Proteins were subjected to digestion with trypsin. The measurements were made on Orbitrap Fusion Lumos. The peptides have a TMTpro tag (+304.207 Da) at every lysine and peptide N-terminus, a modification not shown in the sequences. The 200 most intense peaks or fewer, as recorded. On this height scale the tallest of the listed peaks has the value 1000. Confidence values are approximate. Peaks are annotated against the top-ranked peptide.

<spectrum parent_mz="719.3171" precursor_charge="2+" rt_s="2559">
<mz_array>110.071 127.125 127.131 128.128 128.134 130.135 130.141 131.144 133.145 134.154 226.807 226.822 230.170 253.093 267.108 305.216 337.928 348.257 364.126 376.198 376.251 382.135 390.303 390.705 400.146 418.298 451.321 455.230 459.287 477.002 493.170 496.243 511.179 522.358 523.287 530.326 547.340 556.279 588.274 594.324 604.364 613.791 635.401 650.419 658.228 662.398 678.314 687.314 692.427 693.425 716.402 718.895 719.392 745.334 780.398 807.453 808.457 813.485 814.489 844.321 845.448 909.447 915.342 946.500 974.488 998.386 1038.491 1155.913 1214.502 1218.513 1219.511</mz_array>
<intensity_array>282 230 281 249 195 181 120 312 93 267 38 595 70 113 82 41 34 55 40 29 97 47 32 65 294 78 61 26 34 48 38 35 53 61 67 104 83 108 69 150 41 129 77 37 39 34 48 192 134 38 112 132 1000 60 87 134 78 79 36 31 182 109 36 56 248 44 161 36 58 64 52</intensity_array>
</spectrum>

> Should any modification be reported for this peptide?
Yes, the peptide has oxidation on M2.

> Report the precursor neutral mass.
Applying (m/z − 1.00728) × 2 yields 1436.620 Da.

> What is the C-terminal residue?
Glutamate [E].

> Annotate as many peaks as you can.
400.15	y3
658.23	y5
844.32	y6
915.34	y7
376.25	b1
523.29	b2
594.32	b3
780.40	b4
909.45	b5
1038.49	b6
588.27	b7^2
382.14	y3-18
511.18	y4-18
998.39	y8-64
459.29	b2-64
530.33	b3-64
716.40	b4-64
845.45	b5-64
974.49	b6-64
348.26	a1
687.31	precursor-64^2
110.07	immonium H
305.22	intact tag
127.13	reporter ion
127.13	reporter ion
128.13	reporter ion
128.13	reporter ion
130.14	reporter ion
130.14	reporter ion
131.14	reporter ion
133.15	reporter ion
134.15	reporter ion

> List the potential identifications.
- AM(ox)AWEEHDE (0.99)